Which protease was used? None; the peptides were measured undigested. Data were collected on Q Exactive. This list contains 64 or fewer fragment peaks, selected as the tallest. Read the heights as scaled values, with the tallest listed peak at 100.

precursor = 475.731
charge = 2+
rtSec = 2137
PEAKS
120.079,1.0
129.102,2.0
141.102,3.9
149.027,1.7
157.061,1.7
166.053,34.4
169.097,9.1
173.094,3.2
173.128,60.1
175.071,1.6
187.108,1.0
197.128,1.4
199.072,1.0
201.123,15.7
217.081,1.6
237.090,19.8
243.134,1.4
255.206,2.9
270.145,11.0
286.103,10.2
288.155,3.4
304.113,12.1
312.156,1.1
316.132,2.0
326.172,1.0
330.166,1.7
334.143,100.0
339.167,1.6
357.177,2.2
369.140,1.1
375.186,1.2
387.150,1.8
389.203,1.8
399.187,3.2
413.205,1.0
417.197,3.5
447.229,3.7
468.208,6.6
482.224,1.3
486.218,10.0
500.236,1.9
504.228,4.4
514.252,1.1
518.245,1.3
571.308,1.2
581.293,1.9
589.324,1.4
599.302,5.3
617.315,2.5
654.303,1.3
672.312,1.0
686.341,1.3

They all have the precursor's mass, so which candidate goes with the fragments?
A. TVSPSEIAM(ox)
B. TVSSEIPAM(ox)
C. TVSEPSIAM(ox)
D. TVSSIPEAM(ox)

It's B: TVSSEIPAM(ox).

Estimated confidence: confident, 99%
Peak assignments: y3 334.143 | a2 173.128 | y1 166.053 | y2 237.090 | b2 201.123 | SSE internal 304.113 | b3-H2O 270.145 | SSE-H2O internal 286.103 | b5-H2O 486.218 | PA internal 169.097 | b6-H2O 599.302 | b5 504.228 | PA-CO internal 141.102 | y4 447.229 | SSEI internal 417.197 | b3 288.155 | y2-CH4SO 173.094 | b6 617.315 | b4-H2O 357.177 | y3-H2O 316.132 | SEI internal 330.166 | SS-H2O internal 157.061 | SS internal 175.071 | SE internal 217.081 | EI internal 243.134 | b4 375.186 | SEI-H2O internal 312.156 | VS internal 187.108 | SE-H2O internal 199.072